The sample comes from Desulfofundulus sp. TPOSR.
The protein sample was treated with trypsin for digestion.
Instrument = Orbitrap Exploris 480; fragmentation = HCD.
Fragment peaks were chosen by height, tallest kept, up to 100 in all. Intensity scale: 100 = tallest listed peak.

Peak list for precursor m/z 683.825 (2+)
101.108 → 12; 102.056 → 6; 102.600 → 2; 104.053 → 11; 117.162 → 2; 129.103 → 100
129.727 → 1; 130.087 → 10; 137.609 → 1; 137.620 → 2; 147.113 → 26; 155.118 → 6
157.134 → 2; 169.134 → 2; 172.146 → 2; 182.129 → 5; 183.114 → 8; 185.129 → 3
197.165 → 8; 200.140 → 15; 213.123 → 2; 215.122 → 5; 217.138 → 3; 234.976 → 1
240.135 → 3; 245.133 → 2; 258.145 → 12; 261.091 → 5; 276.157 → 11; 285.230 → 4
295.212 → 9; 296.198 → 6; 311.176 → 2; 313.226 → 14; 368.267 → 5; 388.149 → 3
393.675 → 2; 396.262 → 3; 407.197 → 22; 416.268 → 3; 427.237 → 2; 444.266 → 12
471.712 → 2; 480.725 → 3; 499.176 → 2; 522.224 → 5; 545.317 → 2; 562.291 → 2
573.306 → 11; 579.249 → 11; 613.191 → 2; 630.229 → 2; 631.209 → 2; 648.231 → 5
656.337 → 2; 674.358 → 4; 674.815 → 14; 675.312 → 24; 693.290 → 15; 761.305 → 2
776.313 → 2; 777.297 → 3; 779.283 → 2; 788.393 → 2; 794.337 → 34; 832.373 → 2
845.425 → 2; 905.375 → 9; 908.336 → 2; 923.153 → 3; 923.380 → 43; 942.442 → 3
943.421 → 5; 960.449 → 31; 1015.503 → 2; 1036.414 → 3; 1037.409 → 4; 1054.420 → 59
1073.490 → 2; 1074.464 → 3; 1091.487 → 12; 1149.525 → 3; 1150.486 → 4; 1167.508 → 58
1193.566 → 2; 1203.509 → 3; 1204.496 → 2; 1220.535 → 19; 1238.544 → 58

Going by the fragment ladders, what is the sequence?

The uncharged mass of the precursor at m/z 683.825 (2+) is 1365.635 Da.

y series, C-terminal end first, starting from the mass of water plus a proton (19.018):
y1 147.113: +128.095 = K
y2 276.157: +129.044 = E
y3 407.197: +131.040 = M
y4 522.224: +115.027 = D
y5 579.249: +57.025 = G
y6 693.290: +114.041 = N
y7 794.337: +101.047 = T
y8 923.380: +129.043 = E
y9 1054.420: +131.040 = M
y10 1167.508: +113.088 = L/I
y11 1238.544: +71.036 = A
The gap from the last y ion to the whole peptide (MH+) is 128.10, which corresponds to K

We read the b series from the N-terminus, starting from a proton (1.007):
b2 200.140: +199.133 = a gap (could be A + K, in either order)
b3 313.226: +113.086 = L/I
b4 444.266: +131.040 = M
b5 573.306: +129.040 = E
b6 674.358: +101.052 = T
b7 788.393: +114.035 = N
b8 845.425: +57.032 = G
b9 960.449: +115.024 = D
b10 1091.487: +131.038 = M
b11 1220.535: +129.048 = E
Mass difference, last b ion to MH+ minus H2O: 128.10 = K

KALMETNGDMEK is the matched peptide, and its calculated mass is 1365.627 Da. Telling L from I takes more than these masses.

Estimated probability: 99%
Ions assigned:
101.108  a(1)
102.056  immonium E
104.053  immonium M
129.103  y(1)-H2O
130.087  y(1)-NH3
147.113  y(1)
157.134  internal AL-CO
172.146  a(2)
182.129  b(2)-H2O
183.114  b(2)-NH3
185.129  internal AL
200.140  b(2)
217.138  internal LM-CO
245.133  internal LM
258.145  y(2)-H2O
261.091  internal ME
276.157  y(2)
285.230  a(3)
295.212  b(3)-H2O
296.198  b(3)-NH3
313.226  b(3)
388.149  internal TNGD
407.197  y(3)
416.268  a(4)
427.237  b(4)-NH3
444.266  b(4)
480.725  b(9)²⁺
522.224  y(4)
545.317  a(5)
573.306  b(5)
579.249  y(5)
674.358  b(6)
674.815  prec-H2O²⁺
675.312  prec-NH3²⁺
693.290  y(6)
788.393  b(7)
794.337  y(7)
845.425  b(8)
905.375  y(8)-H2O
923.380  y(8)
942.442  b(9)-H2O
943.421  b(9)-NH3
960.449  b(9)
1036.414  y(9)-H2O
1037.409  y(9)-H2O 13C
1054.420  y(9)
1074.464  b(10)-NH3
1091.487  b(10)
1150.486  y(10)-NH3
1167.508  y(10)
1203.509  b(11)-NH3
1220.535  b(11)
1238.544  y(11)